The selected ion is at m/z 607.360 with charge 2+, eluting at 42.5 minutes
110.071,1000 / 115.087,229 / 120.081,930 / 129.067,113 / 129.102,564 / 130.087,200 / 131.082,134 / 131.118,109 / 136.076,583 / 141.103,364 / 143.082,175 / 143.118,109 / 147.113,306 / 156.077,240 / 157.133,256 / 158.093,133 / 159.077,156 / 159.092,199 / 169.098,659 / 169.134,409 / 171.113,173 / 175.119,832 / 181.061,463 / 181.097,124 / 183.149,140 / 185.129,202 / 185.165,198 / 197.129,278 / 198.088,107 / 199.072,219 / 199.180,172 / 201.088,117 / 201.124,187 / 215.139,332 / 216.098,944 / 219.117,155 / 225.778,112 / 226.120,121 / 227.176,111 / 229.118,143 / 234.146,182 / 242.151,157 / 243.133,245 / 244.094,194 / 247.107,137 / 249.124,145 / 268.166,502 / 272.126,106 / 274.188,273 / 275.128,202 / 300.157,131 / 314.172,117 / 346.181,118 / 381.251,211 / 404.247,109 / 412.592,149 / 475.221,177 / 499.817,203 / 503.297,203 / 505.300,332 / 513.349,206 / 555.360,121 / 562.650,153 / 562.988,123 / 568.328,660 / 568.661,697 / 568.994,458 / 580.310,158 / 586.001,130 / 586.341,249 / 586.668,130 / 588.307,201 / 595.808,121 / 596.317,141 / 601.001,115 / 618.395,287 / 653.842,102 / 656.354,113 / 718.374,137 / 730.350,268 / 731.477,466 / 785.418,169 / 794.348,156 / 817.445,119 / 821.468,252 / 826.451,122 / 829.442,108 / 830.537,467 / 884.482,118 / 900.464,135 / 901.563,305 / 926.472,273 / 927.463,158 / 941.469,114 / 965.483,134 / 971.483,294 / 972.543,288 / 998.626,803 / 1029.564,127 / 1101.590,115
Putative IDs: {"SQPAVLLTGLSK": "99%"}
Intensity explained: 18% | Backbone bonds with an ion: 6 of 11 | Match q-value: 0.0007 | Source protein: Cupin type-1 domain-containing protein (LOC123113028, A0A3B6LS14) | Location: 175-186 | Organism: Triticum aestivum | Residues whose order the peaks leave open: S1-Q2, P3-A4, V5-L7, G9-L10
Assignments: 147.113 is y1 +K, 234.146 is y2 +S, 404.247 is y4 +GL, 505.300 is y5 +T, 830.537 is y8 +VLL, 998.626 is y10 +PA, 499.817 is y10++, 216.098 is b2 +SQ, 129.102 is y1-H2O, 130.087 is y1-NH3, 198.088 is b2-H2O, 199.072 is b2-NH3
Probable second peptide in the scan: IEAAVLDTLNR, 2+, precursor 607.84. Ions: 175.119 is y1, 243.133 is b2, 314.172 is b3, 503.297 is y4, 972.543 is y9, 1101.590 is y10

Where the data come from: Organism(s): Triticum aestivum. Sample details: material: protoplasts; genotype: transient expression of TaSGT1-GFP; treatment: bait TaSGT1-GFP; time: 16 h after transfection; extract: immunoprecipitation eluate. Proteins were subjected to digestion with trypsin. The experiment used HCD for fragmentation.